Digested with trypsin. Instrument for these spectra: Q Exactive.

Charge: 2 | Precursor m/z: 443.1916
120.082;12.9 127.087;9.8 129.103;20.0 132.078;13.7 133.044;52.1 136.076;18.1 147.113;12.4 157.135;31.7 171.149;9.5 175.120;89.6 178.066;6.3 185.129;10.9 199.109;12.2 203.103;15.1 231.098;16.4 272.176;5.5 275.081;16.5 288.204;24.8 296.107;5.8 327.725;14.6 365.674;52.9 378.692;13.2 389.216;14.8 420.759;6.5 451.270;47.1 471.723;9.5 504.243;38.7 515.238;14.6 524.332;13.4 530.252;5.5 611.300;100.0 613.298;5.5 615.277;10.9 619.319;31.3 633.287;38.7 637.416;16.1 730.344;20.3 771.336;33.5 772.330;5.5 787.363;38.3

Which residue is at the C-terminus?
Arginine, R.

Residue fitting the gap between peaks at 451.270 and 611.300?
The interval measures 160.030 and matches cysteine (C) with carbamidomethylation, residue mass 160.031.

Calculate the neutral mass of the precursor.
884.369 Da, the result of (m/z minus 1.00728) times 2.

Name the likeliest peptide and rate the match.
GGC[Carbamidomethyl]C[Carbamidomethyl]YLR (prob. 99%)

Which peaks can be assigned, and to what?
- imm. C(cam), 133.044
- imm. Y, 136.076
- y1, 175.120
- b3, 275.081
- y2, 288.204
- y3, 451.270
- y4, 611.300
- y5, 771.336

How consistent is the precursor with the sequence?
Compared with the calculated m/z (443.1889), the error amounts to +6.0 ppm.